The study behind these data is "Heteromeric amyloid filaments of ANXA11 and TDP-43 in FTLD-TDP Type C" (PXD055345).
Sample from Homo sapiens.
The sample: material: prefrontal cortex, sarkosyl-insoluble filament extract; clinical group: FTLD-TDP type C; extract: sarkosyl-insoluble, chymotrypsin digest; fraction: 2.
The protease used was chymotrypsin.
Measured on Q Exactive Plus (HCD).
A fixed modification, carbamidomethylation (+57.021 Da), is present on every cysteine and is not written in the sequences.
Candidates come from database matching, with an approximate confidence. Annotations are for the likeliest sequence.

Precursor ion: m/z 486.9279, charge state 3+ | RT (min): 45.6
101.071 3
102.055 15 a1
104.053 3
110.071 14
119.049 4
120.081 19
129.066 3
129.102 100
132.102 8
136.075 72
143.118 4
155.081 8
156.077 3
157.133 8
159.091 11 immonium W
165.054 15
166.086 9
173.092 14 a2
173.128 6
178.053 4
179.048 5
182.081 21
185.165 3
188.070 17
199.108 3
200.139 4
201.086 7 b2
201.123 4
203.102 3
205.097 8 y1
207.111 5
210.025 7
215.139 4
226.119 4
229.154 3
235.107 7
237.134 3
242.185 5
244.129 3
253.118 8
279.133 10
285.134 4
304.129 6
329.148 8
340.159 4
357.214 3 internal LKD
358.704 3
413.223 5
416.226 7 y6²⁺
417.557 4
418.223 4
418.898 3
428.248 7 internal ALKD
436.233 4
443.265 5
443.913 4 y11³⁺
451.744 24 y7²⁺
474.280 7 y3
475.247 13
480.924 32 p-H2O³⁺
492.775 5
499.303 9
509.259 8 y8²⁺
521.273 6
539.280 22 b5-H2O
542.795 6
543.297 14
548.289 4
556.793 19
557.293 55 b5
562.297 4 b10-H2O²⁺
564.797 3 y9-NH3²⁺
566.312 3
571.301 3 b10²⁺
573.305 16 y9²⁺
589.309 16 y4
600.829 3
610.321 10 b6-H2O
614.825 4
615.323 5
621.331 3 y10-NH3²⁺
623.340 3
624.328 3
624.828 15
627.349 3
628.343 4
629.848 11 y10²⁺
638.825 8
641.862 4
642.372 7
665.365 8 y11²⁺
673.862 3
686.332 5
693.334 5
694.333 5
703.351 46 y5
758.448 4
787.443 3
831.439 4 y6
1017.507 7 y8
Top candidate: EALKDAKNDRLW [99%]
Modifications: none
Error: -0.6 ppm
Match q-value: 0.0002
Precursor neutral mass: 1457.762 Da